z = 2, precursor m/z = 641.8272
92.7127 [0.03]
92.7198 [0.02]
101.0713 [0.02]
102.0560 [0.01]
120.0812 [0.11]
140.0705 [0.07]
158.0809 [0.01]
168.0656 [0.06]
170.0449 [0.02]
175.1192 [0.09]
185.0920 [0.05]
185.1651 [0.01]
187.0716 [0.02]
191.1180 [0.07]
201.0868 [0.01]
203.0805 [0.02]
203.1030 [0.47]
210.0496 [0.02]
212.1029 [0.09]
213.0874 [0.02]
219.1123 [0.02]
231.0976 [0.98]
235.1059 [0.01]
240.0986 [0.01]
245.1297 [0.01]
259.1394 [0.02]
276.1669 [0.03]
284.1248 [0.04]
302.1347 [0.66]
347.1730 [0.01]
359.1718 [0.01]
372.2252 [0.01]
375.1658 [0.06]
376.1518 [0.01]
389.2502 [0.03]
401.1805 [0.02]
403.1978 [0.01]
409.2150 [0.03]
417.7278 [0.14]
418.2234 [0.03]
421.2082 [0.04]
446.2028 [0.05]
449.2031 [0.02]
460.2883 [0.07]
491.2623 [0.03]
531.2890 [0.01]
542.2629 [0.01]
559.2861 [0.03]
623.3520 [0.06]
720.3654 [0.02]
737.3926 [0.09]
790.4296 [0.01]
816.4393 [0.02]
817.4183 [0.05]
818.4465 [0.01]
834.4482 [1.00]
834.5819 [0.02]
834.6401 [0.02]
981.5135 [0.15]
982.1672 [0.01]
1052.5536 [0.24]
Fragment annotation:
175.1192: y1+ +R
276.1669: y2+ +T
389.2502: y3+ +L
460.2883: y4+ +A
623.3520: y5+ +Y
737.3926: y6+ +N
834.4482: y7+ +P
417.7278: y7++
981.5135: y8+ +F
491.2623: y8++
1052.5536: y9+ +A
231.0976: b2+ +TE
302.1347: b3+ +A
449.2031: b4+ +F
259.1394: y2-NH3+
372.2252: y3-NH3+
720.3654: y6-NH3+
816.4393: y7-H2O+
817.4183: y7-NH3+
409.2150: y7-NH3++
213.0874: b2-H2O+
284.1248: b3-H2O+
203.1030: a2+
421.2082: a4+
191.1180: AF-CO internal
201.0868: EA internal
212.1029: PN internal
219.1123: AF internal
235.1059: YA internal
245.1297: FP internal
359.1718: FPN internal
375.1658: PNY internal
446.2028: PNYA internal
559.2861: PNYAL internal
102.0560: immonium E
120.0812: immonium F
Ranking:
1. TEAFPNYALTR (0.99)
Mods: none | Monoisotopic mass: 1281.6354 Da | Explained intensity: 90% | Bond coverage: 9 of 10 | From protein: Cytochrome b-c1 complex subunit 1, mitochondrial (ucr-1, P98080) | Species: Caenorhabditis elegans

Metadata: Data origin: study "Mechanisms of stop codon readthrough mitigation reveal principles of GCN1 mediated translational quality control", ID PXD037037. Species in the dataset: Caenorhabditis elegans and Homo sapiens. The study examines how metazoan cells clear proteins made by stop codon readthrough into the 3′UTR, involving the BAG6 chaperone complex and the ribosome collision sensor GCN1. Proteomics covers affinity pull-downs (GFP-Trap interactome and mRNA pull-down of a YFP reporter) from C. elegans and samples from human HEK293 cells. Protease for the digest: trypsin. Instrument: Q Exactive HF, HCD.